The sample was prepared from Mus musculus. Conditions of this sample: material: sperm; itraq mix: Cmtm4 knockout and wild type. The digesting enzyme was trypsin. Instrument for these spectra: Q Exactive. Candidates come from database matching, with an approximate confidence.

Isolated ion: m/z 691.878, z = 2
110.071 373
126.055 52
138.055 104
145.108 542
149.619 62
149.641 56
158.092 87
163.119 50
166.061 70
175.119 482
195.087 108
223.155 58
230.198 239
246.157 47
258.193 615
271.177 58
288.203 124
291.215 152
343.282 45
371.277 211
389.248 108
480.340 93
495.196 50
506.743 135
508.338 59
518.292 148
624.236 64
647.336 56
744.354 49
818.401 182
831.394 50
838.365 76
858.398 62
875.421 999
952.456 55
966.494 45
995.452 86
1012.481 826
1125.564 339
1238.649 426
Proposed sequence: [+144.1021]-LIHGGNEETLR (prob. 99%)
Modifications: an iTRAQ 4-plex tag on the N-terminus; Cleavages seen: 9 of 10; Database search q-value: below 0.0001; Source protein: Carnitine O-palmitoyltransferase 2, mitochondrial (Cpt2, P52825); Species: Mus musculus; Measured neutral mass: 1381.741 Da; Order not shown by the fragments: G5-N6
Assignments: 110.071 is imm. H | 145.108 is intact tag | 158.092 is y1-NH3 | 175.119 is y1 | 195.087 is int(HG) | 230.198 is a1 | 258.193 is b1 | 271.177 is y2-NH3 | 288.203 is y2 | 343.282 is a2 | 371.277 is b2 | 389.248 is y3 | 480.340 is a3 | 506.743 is y9^2 | 508.338 is b3 | 518.292 is y4 | 647.336 is y5 | 744.354 is y6-NH3 | 818.401 is y7 | 858.398 is y8-NH3 | 875.421 is y8 | 995.452 is y9-NH3 | 1012.481 is y9 | 1125.564 is y10